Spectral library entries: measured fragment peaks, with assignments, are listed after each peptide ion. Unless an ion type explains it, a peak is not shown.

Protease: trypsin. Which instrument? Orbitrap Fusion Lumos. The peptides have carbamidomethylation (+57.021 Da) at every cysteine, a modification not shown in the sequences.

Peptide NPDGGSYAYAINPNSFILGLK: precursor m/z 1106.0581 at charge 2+
136.076 [112] immonium Y
147.113 [123] y1
184.108 [99] a2
195.076 [190] b2-NH3
212.103 [318] b2
213.087 [80] int. PD
235.107 [83] int. YA
270.107 [86] int. PDG
299.135 [157] a3
309.119 [154] b3-H2O
310.101 [160] b3-NH3
317.218 [271] y3
327.129 [225] b3
367.123 [100] b4-NH3
413.178 [73] a5
414.160 [124] int. PDGGS
424.145 [267] b5-NH3
430.303 [432] y4
441.168 [67] b5
446.203 [186] int. PNSF
510.192 [94] b6-H2O
511.180 [165] b6-NH3
528.203 [121] b6
543.386 [241] y5
577.221 [80] int. PDGGSY
663.275 [76] a7
672.373 [67] int. PNSFIL
690.452 [155] y6
691.267 [97] b7
745.273 [181] b8-NH3
762.302 [158] b8
777.485 [160] y7
925.365 [86] b9
988.580 [999] y9
1085.599 [67] y10-NH3
1102.623 [606] y10
1215.707 [280] y11
1286.744 [389] y12
1449.806 [296] y13
1520.849 [145] y14
Probability correct: 0.99

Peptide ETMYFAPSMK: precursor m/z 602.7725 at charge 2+
102.055 [130] a1
104.053 [233] immonium M
120.081 [110] immonium F
129.102 [173] y1-H2O
130.086 [134] y1-NH3
136.076 [522] immonium Y
147.113 [324] y1
203.103 [115] a2
213.087 [249] b2-H2O
231.096 [113] b2
278.152 [151] y2
344.127 [202] b3-H2O
347.171 [176] y3-H2O
444.228 [102] y4-H2O
462.238 [999] y4
533.275 [502] y5
680.343 [584] y6
843.405 [425] y7
974.451 [148] y8
Probability correct: 0.99